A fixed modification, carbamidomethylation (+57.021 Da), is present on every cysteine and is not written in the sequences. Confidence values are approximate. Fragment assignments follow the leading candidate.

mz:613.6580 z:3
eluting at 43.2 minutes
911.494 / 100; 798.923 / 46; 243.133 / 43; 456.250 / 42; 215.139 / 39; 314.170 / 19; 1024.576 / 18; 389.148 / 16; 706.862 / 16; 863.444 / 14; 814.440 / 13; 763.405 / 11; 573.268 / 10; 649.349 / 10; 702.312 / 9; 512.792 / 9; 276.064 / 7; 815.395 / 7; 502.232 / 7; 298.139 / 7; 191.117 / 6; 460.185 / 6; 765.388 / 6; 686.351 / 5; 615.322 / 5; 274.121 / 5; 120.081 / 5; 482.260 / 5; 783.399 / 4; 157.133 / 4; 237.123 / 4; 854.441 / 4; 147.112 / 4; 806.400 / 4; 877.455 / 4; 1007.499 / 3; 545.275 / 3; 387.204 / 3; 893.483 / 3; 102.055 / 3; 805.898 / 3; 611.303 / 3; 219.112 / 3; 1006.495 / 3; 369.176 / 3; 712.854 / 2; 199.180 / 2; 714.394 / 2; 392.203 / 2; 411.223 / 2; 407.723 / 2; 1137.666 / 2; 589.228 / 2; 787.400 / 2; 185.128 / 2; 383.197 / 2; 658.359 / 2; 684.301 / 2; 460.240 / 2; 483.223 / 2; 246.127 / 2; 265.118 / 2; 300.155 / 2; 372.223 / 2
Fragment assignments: 147.112 (y1 +K); 460.240 (y4 +PTD); 814.440 (y7 +PTR); 407.723 (y7^2); 911.494 (y8 +P); 456.250 (y8^2); 1024.576 (y9 +L); 512.792 (y9^2); 1137.666 (y10 +I); 649.349 (y11^2 +C); 706.862 (y12^2 +D); 763.405 (y13^2 +L); 798.923 (y14^2 +A); 863.444 (y15^2 +E); 243.133 (b2 +LE); 314.170 (b3 +A); 702.312 (b6 +LDC); 815.395 (b7 +I); 893.483 (y8-H2O); 854.441 (y15-H2O^2); 684.301 (b6-H2O); 215.139 (a2); 787.400 (a7); 157.133 (internal AL-CO); 185.128 (internal AL); 246.127 (internal CI-CO); 274.121 (internal CI); 276.064 (internal DC); 300.155 (internal ALD); 387.204 (internal CIL); 389.148 (internal LDC); 460.185 (internal ALDC); 502.232 (internal LDCI); 102.055 (Imm-E)
Candidate peptides:
1. LEALDCILPPTRPTDK - 0.99
Modified residues: only the fixed ones
Formula: C80H135N21O26S
Theoretical neutral mass: 1837.9608 Da
Error: -4.7 ppm
Intensity explained: 81%
Cleavages seen: 11 of 15
Order taken from the database: P10-R12, P13-D15

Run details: Organism(s): Homo sapiens. Sample details: clinical group: histologically normal; time: adult; material: liver; extract: basic reversed-phase peptide fractionation; method: basic reversed-phase fractionation, LTQ Orbitrap Velos; fraction: 17. The technique used to fragment the peptides was HCD.